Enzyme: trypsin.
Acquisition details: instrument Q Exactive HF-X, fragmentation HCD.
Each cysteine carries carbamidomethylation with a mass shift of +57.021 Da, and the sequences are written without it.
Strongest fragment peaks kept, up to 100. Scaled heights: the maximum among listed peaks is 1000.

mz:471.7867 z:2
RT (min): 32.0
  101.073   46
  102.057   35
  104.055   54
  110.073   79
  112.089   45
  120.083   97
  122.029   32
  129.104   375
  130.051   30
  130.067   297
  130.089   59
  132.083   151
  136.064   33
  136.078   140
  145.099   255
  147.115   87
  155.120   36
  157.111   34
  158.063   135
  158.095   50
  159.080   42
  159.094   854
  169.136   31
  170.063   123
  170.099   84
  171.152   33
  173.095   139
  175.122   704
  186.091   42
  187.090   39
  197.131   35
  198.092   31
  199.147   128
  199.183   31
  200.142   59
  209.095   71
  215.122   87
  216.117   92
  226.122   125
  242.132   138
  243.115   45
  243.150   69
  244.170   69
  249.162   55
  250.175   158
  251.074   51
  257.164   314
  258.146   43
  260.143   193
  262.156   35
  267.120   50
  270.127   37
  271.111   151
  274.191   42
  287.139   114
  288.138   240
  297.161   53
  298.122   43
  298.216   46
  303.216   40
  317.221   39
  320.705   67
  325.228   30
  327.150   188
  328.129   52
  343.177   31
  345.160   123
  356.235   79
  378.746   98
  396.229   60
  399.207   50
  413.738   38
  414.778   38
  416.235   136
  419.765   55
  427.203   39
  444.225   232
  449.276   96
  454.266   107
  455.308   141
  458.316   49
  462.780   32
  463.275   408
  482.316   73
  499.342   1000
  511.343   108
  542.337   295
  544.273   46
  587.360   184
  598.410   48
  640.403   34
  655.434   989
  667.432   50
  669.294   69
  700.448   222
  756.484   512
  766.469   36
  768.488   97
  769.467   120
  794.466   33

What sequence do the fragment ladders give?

The precursor has m/z 471.7867 and charge 2+, which gives a neutral mass of 941.559 Da.

y ions: C-terminus first, starting mass water plus a proton (19.018):
y1 175.122: +156.104 = R
y2 303.216: +128.094 = K
y4 499.342: +196.126 = possibly P + V (order not shown)
y5 598.410: +99.068 = V
y6 655.434: +57.024 = G
y7 756.484: +101.050 = T
From the end of the y ladder to the whole peptide (MH+): 186.08 = W

b ladder, read from the N-terminal end, beginning with a proton (1.007):
b2 288.138: +287.131 = possibly M + R, or T + W (order not shown)
b3 345.160: +57.022 = G

From these steps alone: WTGV<196.126>KR.

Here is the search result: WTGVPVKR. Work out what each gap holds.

PV accounts for the 196.126 gap (calc. 196.121).
Calculated mass 941.545 Da; observed 941.559 Da.

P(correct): 0.99
Ion assignments:
immonium R-NH3 112.089
y1-H2O 157.111
y1-NH3 158.095
TG internal 159.080
immonium W 159.094
VP-CO internal 169.136
y1 175.122
VP internal 197.131
y4²⁺ 250.175
TGV internal 258.146
a2 260.143
b2-H2O 270.127
b2 288.138
y2 303.216
PVK internal 325.228
b3-H2O 327.150
b3 345.160
y7²⁺ 378.746
prec-H2O²⁺ 462.780
prec-NH3²⁺ 463.275
y4-NH3 482.316
y4 499.342
y5 598.410
y6 655.434
y7 756.484
Probably co-isolated: TANIPQAVK, 2+, precursor 471.28. Ions: y1 147.115, b2 173.095, b3 287.139, y3 317.221, y5 542.337, y7 769.467